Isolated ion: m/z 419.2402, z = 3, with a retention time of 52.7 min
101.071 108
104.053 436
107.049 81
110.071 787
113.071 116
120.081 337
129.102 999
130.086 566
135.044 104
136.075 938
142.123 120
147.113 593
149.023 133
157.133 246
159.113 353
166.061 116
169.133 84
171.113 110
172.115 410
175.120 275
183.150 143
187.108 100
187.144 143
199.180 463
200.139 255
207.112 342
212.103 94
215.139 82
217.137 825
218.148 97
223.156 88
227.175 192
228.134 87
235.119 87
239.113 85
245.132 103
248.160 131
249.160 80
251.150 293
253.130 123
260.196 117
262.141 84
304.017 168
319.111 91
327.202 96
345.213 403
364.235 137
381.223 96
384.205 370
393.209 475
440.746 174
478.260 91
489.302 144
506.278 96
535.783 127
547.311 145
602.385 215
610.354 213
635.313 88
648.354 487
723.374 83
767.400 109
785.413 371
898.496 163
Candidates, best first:
1. MLIIHTTTPTK | 0.99
PTMs: none | Calculated monoisotopic mass: 1254.7006 Da | Error: -1.4 ppm | Share of listed intensity explained: 56% | Protein match: Divalent cation tolerance protein (cutA, A0AAI8MPX1) | Neutral mass: 1254.699 Da | Order not fixed by the main ion series: M1-L2
Peak annotations: {"immonium M": 104.053, "immonium H": 110.071, "y1-H2O": 129.102, "y1-NH3": 130.086, "y1": 147.113, "LI-CO internal": 199.180, "a2": 217.137, "IH-CO internal": 223.156, "LI internal": 227.175, "HT internal": 239.113, "b2": 245.132, "y2": 248.160, "IH internal": 251.150, "y3-H2O": 327.202, "y3": 345.213, "IIH internal": 364.235, "y7-H2O++": 384.205, "y7++": 393.209, "y8-H2O++": 440.746, "y5": 547.311, "y6": 648.354, "y7-H2O": 767.400, "y7": 785.413, "y8": 898.496}

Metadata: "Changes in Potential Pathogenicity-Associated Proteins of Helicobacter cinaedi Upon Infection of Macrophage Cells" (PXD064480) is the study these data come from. The sample was sourced from Helicobacter cinaedi CCUG 18818 = ATCC BAA-847. Conditions of this sample: strain: ATCC BAA-847. Protease: trypsin. Spectrometer: Q Exactive HF.